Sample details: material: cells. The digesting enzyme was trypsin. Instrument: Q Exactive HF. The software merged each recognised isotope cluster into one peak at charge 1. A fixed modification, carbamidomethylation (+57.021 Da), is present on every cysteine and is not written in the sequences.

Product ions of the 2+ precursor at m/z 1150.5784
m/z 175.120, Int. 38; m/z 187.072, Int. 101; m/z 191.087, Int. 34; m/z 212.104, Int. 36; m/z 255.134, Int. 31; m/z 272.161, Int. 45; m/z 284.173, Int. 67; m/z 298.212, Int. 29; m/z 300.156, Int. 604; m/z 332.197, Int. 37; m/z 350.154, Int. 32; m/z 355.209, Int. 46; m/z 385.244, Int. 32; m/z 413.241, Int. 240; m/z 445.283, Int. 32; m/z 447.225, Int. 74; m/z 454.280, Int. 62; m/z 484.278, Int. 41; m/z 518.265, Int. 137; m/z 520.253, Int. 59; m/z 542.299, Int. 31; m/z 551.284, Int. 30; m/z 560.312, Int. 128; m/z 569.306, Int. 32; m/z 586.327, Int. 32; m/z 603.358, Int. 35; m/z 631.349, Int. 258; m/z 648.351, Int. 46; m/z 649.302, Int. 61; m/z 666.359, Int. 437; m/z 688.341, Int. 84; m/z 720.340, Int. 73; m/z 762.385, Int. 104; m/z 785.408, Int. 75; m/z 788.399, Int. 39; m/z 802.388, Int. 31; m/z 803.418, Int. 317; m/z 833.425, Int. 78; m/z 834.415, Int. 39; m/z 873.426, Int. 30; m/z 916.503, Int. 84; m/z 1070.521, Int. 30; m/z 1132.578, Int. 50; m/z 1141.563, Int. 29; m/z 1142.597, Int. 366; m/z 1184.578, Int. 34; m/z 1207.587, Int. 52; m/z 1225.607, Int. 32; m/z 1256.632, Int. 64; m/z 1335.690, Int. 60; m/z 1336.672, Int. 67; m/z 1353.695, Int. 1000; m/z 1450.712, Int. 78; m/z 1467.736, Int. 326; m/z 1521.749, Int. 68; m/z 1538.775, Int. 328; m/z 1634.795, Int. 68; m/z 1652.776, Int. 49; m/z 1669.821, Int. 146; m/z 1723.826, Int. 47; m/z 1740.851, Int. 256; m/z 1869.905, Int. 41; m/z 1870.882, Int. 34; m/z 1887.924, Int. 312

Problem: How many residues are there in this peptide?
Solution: Residues: 21.

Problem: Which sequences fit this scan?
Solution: DALIFAMANPNPEIHPDVAHK
Chance of being right: 0.99
Other candidates: -

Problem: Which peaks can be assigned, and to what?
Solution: 187.072 = b2+, 212.104 = int(NP), 272.161 = a3+, 284.173 = y2+, 298.212 = int(ALI), 300.156 = b3+, 332.197 = int(IFA), 350.154 = int(FAM), 355.209 = y3+, 385.244 = a4+, 413.241 = b4+, 445.283 = int(ALIF), 454.280 = y4+, 520.253 = int(PDVAH), 542.299 = b5-H2O+, 551.284 = int(PNPEI), 560.312 = b5+, 569.306 = y5+, 631.349 = b6+, 648.351 = y6-H2O+, 666.359 = y6+, 688.341 = int(PNPEIH), 762.385 = b7+, 785.408 = y7-H2O+, 803.418 = y7+, 833.425 = b8+, 916.503 = y8+, 1142.597 = y10+, 1256.632 = y11+, 1335.690 = y12-H2O+, 1336.672 = y12-NH3+, 1353.695 = y12+, 1450.712 = y13-NH3+, 1467.736 = y13+, 1521.749 = y14-NH3+, 1538.775 = y14+, 1634.795 = b15+, 1652.776 = y15-NH3+, 1669.821 = y15+, 1723.826 = y16-NH3+, 1740.851 = y16+, 1869.905 = y17-H2O+, 1870.882 = y17-NH3+, 1887.924 = y17+

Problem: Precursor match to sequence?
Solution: The theoretical m/z is 1150.5782, which gives an error of +0.1 ppm.

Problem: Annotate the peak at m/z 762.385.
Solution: The ion at m/z 762.385 is b7+, corresponding to the first 7 residues (DALIFAM), charge 1+.

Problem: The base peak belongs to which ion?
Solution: It is y12+ at m/z 1353.695: the last 12 residues (PNPEIHPDVAHK), charge 1+.